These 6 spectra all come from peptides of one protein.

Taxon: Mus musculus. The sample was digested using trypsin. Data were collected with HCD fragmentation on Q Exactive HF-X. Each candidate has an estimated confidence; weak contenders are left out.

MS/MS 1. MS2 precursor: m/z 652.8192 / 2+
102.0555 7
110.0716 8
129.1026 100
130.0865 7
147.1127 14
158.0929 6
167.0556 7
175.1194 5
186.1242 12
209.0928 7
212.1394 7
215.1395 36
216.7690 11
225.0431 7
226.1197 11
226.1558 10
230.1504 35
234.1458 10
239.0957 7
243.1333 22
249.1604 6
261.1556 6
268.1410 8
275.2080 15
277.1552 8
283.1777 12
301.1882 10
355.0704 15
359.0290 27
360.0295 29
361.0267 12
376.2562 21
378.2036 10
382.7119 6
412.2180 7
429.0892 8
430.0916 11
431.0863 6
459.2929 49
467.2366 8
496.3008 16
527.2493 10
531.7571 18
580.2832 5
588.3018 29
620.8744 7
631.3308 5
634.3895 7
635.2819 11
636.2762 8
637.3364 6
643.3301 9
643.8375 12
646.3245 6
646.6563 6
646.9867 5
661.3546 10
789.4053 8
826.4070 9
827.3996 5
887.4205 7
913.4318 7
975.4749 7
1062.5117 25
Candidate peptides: {"LESGEQSDPKSK": 0.99}
Peak identities: 147.1127 y(1) +K, 234.1458 y(2) +S, 459.2929 y(4) +PK, 661.3546 y(6) +SD, 789.4053 y(7) +Q, 975.4749 y(9) +GE, 1062.5117 y(10) +S, 531.7571 y(10) 2+, 243.1333 b(2) +LE, 129.1026 y(1)-H2O, 130.0865 y(1)-NH3, 643.3301 y(6)-H2O, 527.2493 b(10)-H2O 2+, 215.1395 a(2), 102.0555 imm. E

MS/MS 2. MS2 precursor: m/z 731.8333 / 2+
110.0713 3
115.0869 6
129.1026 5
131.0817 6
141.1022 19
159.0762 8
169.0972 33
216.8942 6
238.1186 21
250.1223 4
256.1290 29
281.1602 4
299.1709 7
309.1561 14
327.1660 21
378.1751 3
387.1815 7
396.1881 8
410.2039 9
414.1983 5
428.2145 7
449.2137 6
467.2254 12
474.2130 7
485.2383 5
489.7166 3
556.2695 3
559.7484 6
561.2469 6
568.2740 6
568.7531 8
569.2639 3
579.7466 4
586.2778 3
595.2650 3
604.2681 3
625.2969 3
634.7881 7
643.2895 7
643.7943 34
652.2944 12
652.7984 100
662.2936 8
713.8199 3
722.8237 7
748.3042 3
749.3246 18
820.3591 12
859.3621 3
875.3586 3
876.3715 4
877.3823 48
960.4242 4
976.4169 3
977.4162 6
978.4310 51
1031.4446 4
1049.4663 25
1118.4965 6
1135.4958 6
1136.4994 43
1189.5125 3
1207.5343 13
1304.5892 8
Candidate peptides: {"GTPASATGASTSSHCK": 0.99}
Peak identities: 250.1223 y(2) +CK, 387.1815 y(3) +H, 474.2130 y(4) +S, 561.2469 y(5) +S, 662.2936 y(6) +T, 749.3246 y(7) +S, 820.3591 y(8) +A, 877.3823 y(9) +G, 978.4310 y(10) +T, 489.7166 y(10) 2+, 1049.4663 y(11) +A, 1136.4994 y(12) +S, 568.7531 y(12) 2+, 1207.5343 y(13) +A, 604.2681 y(13) 2+, 1304.5892 y(14) +P, 652.7984 y(14) 2+, 159.0762 b(2) +GT, 256.1290 b(3) +P, 327.1660 b(4) +A, 414.1983 b(5) +S, 485.2383 b(6) +A, 586.2778 b(7) +T, 129.1026 y(1)-H2O, 960.4242 y(10)-H2O, 1118.4965 y(12)-H2O, 559.7484 y(12)-H2O 2+, 595.2650 y(13)-H2O 2+, 643.7943 y(14)-H2O 2+, 238.1186 b(3)-H2O, 309.1561 b(4)-H2O, 396.1881 b(5)-H2O, 467.2254 b(6)-H2O, 568.2740 b(7)-H2O, 625.2969 b(8)-H2O, 131.0817 a(2), 299.1709 a(4), 722.8237 prec-H2O 2+, 141.1022 PA-CO internal, 169.0972 PA internal, 428.2145 PASAT internal, 110.0713 imm. H

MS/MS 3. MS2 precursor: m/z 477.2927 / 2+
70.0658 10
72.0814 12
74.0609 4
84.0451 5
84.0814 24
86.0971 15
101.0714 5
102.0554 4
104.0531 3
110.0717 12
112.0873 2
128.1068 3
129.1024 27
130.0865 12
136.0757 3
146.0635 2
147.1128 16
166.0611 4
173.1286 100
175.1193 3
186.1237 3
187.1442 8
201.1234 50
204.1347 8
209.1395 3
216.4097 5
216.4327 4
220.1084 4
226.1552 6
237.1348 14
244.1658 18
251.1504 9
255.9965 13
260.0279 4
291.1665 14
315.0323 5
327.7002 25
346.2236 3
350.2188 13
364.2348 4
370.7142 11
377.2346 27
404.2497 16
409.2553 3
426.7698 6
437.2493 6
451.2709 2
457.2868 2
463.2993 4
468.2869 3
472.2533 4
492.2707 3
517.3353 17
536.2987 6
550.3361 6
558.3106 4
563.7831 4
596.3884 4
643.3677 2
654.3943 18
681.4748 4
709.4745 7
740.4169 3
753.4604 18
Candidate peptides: {"TVVHLLSGK": 0.99}
Peak identities: 147.1128 y(1) +K, 204.1347 y(2) +G, 291.1665 y(3) +S, 404.2497 y(4) +L, 517.3353 y(5) +L, 654.3943 y(6) +H, 327.7002 y(6) 2+, 753.4604 y(7) +V, 377.2346 y(7) 2+, 426.7698 y(8) 2+ +V, 201.1234 b(2) +TV, 437.2493 b(4) +VH, 550.3361 b(5) +L, 129.1024 y(1)-H2O, 130.0865 y(1)-NH3, 186.1237 y(2)-H2O, 74.0609 a(1), 173.1286 a(2), 409.2553 a(4), 468.2869 prec-H2O 2+, 209.1395 VH-CO internal, 237.1348 VH internal, 251.1504 HL internal, 350.2188 VHL internal, 364.2348 HLL internal, 463.2993 VHLL internal, 72.0814 imm. V, 84.0814 imm. K-NH3, 86.0971 imm. L/I, 110.0717 imm. H

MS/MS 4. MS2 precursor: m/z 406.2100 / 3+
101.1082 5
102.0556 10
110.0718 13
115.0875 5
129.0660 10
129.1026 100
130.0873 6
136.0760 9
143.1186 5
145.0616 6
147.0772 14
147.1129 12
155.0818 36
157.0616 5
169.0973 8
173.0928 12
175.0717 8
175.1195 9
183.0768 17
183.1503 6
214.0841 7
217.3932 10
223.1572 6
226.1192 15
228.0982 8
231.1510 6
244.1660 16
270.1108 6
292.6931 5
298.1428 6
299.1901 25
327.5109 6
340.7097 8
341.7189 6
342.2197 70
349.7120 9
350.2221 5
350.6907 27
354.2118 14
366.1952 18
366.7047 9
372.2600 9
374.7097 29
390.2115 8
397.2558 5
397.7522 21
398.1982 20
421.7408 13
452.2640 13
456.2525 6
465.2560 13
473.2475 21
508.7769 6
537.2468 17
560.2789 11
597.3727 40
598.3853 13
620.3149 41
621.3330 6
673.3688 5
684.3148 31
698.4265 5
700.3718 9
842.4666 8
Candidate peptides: {"EASSGSTPQKPK": 0.99}
Peak identities: 147.1129 y(1) +K, 244.1660 y(2) +P, 372.2600 y(3) +K, 597.3727 y(5) +PQ, 299.1901 y(5) 2+, 698.4265 y(6) +T, 349.7120 y(6) 2+, 842.4666 y(8) +GS, 421.7408 y(8) 2+, 465.2560 y(9) 2+ +S, 508.7769 y(10) 2+ +S, 129.1026 y(1)-H2O, 130.0873 y(1)-NH3, 340.7097 y(6)-H2O 2+, 456.2525 y(9)-H2O 2+, 183.0768 b(2)-H2O, 270.1108 b(3)-H2O, 102.0556 a(1), 173.0928 a(2), 354.2118 PQK internal, 101.1082 imm. K

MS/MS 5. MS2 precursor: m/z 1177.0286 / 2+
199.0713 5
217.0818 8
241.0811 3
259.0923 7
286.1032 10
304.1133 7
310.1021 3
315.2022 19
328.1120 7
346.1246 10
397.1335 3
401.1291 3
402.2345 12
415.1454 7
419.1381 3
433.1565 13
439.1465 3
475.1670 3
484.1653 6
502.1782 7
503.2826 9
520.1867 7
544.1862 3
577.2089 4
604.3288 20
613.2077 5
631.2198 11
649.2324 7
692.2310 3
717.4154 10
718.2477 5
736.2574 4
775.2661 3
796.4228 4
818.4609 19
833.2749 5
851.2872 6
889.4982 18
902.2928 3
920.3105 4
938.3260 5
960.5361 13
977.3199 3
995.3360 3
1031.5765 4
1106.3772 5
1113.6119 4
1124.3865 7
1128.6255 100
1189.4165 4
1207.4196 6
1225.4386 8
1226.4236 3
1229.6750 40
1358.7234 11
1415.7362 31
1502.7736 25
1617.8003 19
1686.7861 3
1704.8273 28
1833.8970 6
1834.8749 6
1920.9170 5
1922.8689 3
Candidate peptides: {"SSEESESDSGETPAAATLTTSPAK": 0.98}
Peak identities: 315.2022 y(3) +PAK, 402.2345 y(4) +S, 503.2826 y(5) +T, 604.3288 y(6) +T, 717.4154 y(7) +L, 818.4609 y(8) +T, 889.4982 y(9) +A, 960.5361 y(10) +A, 1031.5765 y(11) +A, 1128.6255 y(12) +P, 1229.6750 y(13) +T, 1358.7234 y(14) +E, 1415.7362 y(15) +G, 1502.7736 y(16) +S, 1617.8003 y(17) +D, 1704.8273 y(18) +S, 1920.9170 y(20) +SE, 304.1133 b(3) +SSE, 433.1565 b(4) +E, 520.1867 b(5) +S, 649.2324 b(6) +E, 736.2574 b(7) +S, 851.2872 b(8) +D, 938.3260 b(9) +S, 995.3360 b(10) +G, 1124.3865 b(11) +E, 1225.4386 b(12) +T, 286.1032 b(3)-H2O, 415.1454 b(4)-H2O, 502.1782 b(5)-H2O, 631.2198 b(6)-H2O, 718.2477 b(7)-H2O, 833.2749 b(8)-H2O, 920.3105 b(9)-H2O, 977.3199 b(10)-H2O, 1106.3772 b(11)-H2O, 1207.4196 b(12)-H2O, 199.0713 SE-H2O internal, 217.0818 SE internal, 241.0811 EE-H2O internal, 259.0923 EE internal, 328.1120 SEE-H2O internal, 346.1246 SEE internal, 419.1381 SESD internal, 475.1670 EESE internal

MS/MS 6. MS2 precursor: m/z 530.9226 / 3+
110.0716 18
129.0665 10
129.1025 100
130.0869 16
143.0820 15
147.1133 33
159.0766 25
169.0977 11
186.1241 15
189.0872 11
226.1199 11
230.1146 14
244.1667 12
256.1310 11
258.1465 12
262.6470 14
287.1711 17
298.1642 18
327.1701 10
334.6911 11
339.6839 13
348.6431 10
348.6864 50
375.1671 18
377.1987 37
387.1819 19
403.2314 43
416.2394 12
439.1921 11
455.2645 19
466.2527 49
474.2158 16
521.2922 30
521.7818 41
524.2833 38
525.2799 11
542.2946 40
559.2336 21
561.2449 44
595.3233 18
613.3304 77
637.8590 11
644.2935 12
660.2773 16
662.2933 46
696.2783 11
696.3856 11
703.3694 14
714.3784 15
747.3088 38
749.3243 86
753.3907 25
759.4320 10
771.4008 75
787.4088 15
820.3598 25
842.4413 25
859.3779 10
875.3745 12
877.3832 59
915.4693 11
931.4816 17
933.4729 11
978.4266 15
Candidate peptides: {"KGTPASATGASTSSHCK": 0.99}
Peak identities: 147.1133 y(1) +K, 387.1819 y(3) +HC, 474.2158 y(4) +S, 561.2449 y(5) +S, 662.2933 y(6) +T, 749.3243 y(7) +S, 375.1671 y(7) 2+, 820.3598 y(8) +A, 877.3832 y(9) +G, 439.1921 y(9) 2+, 978.4266 y(10) +T, 186.1241 b(2) +KG, 287.1711 b(3) +T, 455.2645 b(5) +PA, 542.2946 b(6) +S, 613.3304 b(7) +A, 714.3784 b(8) +T, 771.4008 b(9) +G, 842.4413 b(10) +A, 129.1025 y(1)-H2O, 130.0869 y(1)-NH3, 859.3779 y(9)-H2O, 169.0977 b(2)-NH3, 524.2833 b(6)-H2O, 262.6470 b(6)-H2O 2+, 595.3233 b(7)-H2O, 298.1642 b(7)-H2O 2+, 348.6864 b(8)-H2O 2+, 753.3907 b(9)-H2O, 377.1987 b(9)-H2O 2+, 129.0665 GA internal, 159.0766 GT internal, 189.0872 ST internal, 230.1146 ASA internal, 256.1310 GTP internal, 110.0716 imm. H

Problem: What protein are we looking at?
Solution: Treacle protein (Tcof1, O08784).

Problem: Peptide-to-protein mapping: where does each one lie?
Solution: TVVHLLSGK (145-153), SSEESESDSGETPAAATLTTSPAK (413-436), KGTPASATGASTSSHCK (565-581), GTPASATGASTSSHCK (566-581), EASSGSTPQKPK (1108-1119), LESGEQSDPKSK (1261-1272).

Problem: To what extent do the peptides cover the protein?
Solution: Out of 1320 residues, 74; that is 6%.